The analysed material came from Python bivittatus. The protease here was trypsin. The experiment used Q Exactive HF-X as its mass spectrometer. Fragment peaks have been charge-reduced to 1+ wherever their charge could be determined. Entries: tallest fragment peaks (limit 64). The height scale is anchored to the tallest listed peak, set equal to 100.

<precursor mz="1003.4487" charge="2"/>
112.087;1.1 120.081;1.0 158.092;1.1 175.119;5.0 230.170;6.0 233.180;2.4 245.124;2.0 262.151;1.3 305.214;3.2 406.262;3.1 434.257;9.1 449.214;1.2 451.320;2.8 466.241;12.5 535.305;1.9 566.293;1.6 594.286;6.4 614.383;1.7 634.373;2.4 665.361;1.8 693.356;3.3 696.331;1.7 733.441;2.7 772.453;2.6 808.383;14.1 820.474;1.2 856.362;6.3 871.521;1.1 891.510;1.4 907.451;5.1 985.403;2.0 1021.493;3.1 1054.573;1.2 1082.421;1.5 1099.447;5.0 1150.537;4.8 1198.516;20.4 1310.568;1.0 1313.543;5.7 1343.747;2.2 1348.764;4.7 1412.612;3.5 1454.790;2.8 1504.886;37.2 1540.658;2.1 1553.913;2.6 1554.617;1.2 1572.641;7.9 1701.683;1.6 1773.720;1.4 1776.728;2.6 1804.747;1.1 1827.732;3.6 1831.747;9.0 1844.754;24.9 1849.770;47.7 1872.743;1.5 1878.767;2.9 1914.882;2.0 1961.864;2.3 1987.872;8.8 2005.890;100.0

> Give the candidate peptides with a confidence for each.
[TMTpro]-EC[Carbamidomethyl]VDVNEC[Carbamidomethyl]TEGFSR
Confidence: 99%

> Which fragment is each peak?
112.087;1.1[immonium R-NH3] 120.081;1.0[immonium F] 158.092;1.1[y1-NH3] 175.119;5.0[y1] 230.170;6.0[?] 233.180;2.4[?] 245.124;2.0[y2-NH3] 262.151;1.3[y2] 305.214;3.2[tag ion] 406.262;3.1[a1] 434.257;9.1[b1] 449.214;1.2[y4-NH3] 451.320;2.8[?] 466.241;12.5[y4] 535.305;1.9[?] 566.293;1.6[a2] 594.286;6.4[b2] 614.383;1.7[?] 634.373;2.4[?] 665.361;1.8[a3] 693.356;3.3[b3] 696.331;1.7[y6] 733.441;2.7[?] 772.453;2.6[?] 808.383;14.1[b4] 820.474;1.2[?] 856.362;6.3[y7] 871.521;1.1[?] 891.510;1.4[?] 907.451;5.1[b5] 985.403;2.0[y8] 1021.493;3.1[b6] 1054.573;1.2[?] 1082.421;1.5[y9-NH3] 1099.447;5.0[y9] 1150.537;4.8[b7] 1198.516;20.4[y10] 1310.568;1.0[b8] 1313.543;5.7[y11] 1343.747;2.2[?] 1348.764;4.7[?] 1412.612;3.5[y12] 1454.790;2.8[?] 1504.886;37.2[?] 1540.658;2.1[b10] 1553.913;2.6[?] 1554.617;1.2[y13-H2O] 1572.641;7.9[y13] 1701.683;1.6[?] 1773.720;1.4[?] 1776.728;2.6[?] 1804.747;1.1[?] 1827.732;3.6[?] 1831.747;9.0[?] 1844.754;24.9[?] 1849.770;47.7[?] 1872.743;1.5[?] 1878.767;2.9[?] 1914.882;2.0[?] 1961.864;2.3[?] 1987.872;8.8[?] 2005.890;100.0[prec]